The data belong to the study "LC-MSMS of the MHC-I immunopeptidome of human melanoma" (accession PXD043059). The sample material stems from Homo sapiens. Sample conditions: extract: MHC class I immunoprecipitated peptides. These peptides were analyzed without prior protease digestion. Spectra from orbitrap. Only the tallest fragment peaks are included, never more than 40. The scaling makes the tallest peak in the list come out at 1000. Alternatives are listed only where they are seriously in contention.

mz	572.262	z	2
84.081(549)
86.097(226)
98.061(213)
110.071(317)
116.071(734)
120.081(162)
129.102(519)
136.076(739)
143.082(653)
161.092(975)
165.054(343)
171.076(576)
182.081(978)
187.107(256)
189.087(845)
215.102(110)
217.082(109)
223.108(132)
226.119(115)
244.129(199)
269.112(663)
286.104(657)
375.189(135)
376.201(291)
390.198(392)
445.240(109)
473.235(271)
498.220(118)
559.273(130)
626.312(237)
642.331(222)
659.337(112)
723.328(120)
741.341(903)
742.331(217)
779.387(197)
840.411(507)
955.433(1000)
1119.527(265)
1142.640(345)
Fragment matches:
mz,ion
182.081,y1 +Y
269.112,y2 +S
498.220,y5 +TGA
626.312,y6 +K
741.341,y7 +D
840.411,y8 +V
955.433,y9 +D
189.087,b2 +ST
723.328,y7-H2O
171.076,b2-H2O
286.104,b3-H2O
161.092,a2
187.107,internal DV-CO
215.102,internal DV
217.082,internal TD
244.129,internal DK
84.081,immonium K-NH3
136.076,immonium Y
Best hit: STDVDKTGASY
Confidence: 0.99
PTMs: none; Molecular formula: C47H74N12O21; Share of listed intensity explained: 61%; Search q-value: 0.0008; Protein: Eukaryotic translation initiation factor 2A (EIF2A, Q9BY44); Position in protein: 240-250; Measured neutral mass: 1142.509 Da; Residues the ladder does not order: S1-T2, T7-A9